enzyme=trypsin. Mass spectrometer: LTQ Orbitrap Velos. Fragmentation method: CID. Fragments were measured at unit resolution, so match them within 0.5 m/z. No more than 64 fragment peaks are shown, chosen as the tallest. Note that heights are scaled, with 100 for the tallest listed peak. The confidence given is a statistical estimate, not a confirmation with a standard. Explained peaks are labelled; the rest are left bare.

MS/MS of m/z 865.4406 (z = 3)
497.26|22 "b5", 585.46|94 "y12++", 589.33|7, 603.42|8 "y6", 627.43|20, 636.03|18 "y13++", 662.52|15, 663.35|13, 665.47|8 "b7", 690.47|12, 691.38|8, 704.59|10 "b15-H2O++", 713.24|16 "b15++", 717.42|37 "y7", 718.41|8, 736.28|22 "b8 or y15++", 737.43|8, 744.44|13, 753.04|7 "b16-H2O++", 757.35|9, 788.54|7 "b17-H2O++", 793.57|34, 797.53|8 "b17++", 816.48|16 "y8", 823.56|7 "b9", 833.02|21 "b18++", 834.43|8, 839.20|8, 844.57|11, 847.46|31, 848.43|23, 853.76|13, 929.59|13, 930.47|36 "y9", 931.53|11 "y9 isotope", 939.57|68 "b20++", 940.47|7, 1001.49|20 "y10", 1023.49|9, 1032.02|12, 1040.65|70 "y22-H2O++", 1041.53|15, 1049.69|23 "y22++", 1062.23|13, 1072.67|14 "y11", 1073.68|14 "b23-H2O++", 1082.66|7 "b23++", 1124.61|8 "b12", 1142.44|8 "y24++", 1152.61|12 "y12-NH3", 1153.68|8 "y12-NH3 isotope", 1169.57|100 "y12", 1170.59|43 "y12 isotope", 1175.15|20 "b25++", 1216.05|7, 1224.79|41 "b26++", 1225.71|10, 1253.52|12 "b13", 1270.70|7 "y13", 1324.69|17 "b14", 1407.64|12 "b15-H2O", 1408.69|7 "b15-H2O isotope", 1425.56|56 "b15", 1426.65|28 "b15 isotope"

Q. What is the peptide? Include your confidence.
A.
  VVLGQPAASDDAEATPAANVNTANAVK (99%)

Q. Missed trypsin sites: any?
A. There are none.